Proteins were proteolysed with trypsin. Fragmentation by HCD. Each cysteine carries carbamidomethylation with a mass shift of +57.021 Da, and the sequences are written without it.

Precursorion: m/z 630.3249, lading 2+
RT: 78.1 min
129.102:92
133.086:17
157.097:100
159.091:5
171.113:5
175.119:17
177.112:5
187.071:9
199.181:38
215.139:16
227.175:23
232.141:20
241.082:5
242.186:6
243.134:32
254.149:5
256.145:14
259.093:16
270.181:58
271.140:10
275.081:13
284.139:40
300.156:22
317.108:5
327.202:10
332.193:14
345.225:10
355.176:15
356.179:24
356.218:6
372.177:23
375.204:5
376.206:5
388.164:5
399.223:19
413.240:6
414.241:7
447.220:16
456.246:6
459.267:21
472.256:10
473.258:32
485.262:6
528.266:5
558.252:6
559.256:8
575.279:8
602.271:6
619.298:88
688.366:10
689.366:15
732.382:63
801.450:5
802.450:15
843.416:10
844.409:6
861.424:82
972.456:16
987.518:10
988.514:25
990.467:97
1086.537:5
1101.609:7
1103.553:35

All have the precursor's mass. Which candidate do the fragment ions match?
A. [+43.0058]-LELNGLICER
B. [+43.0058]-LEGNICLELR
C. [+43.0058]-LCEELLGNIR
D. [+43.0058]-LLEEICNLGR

[+43.0058]-LLEEICNLGR, option D. Matched ions (b and y): 5 for A, 5 for B, 6 for C and 13 for D.

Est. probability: 0.99
Labelled peaks:
157.097,b(1)
990.467,y(8)
129.102,a(1)
619.298,y(5)
861.424,y(7)
732.382,y(6)
270.181,b(2)
1103.553,y(9)
243.134,int(LE)
372.177,int(LEE)
459.267,y(4)
232.141,y(2)
399.223,b(3)
175.119,y(1)
259.093,int(EE)
972.456,y(8)-18
215.139,int(LE-28)
275.081,int(CN)
345.225,y(3)
843.416,y(7)-18
602.271,y(5)-17
242.186,a(2)
485.262,int(LEEI)
528.266,b(4)
388.164,int(ICN)
171.113,int(LG)
241.082,int(EE-18)